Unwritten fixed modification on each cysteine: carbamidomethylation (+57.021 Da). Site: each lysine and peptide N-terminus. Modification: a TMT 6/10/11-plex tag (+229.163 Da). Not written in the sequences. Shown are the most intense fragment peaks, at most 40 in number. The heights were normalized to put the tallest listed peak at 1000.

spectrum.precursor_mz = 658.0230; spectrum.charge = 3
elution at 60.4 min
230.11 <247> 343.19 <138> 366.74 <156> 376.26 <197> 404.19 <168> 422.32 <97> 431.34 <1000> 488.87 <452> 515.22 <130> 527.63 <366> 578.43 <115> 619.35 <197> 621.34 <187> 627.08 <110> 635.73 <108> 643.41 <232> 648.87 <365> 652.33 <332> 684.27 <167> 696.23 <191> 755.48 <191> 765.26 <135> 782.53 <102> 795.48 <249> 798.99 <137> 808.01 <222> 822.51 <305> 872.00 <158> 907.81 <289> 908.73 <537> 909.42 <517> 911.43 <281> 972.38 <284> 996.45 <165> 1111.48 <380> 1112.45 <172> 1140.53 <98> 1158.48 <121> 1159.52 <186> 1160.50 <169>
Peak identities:
376.26: y1
366.74: y4++
431.34: y5++
488.87: y6++
627.08: y8++
684.27: y9++
765.26: y10++
822.51: y11++
996.45: b6
1111.48: b7
798.99: b11++
578.43: a3
652.33: precursor-H2O+++
1112.45: b7 13C
Candidate sequences:
1. VNYNFEDETVRK (99%)
Mods: only the fixed ones; Molecular formula: C82[13C]8H140N20[15N]2O27; Bonds covered: 8 of 11; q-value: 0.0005; Source protein: 2'-5'-oligoadenylate synthase 2 (OAS2, P29728); Protein positions: 611-622; Taxon: Homo sapiens; Observed mass: 1971.047 Da; Order taken from the database: F5-E6, T9-R11

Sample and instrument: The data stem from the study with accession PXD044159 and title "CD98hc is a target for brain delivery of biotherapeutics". Sampled organism(s): Homo sapiens. Protease for the digest: trypsin. The measurements used Orbitrap Fusion as the mass spectrometer and CID for fragmentation. Low-resolution MS/MS; allow 0.5 m/z on fragment masses.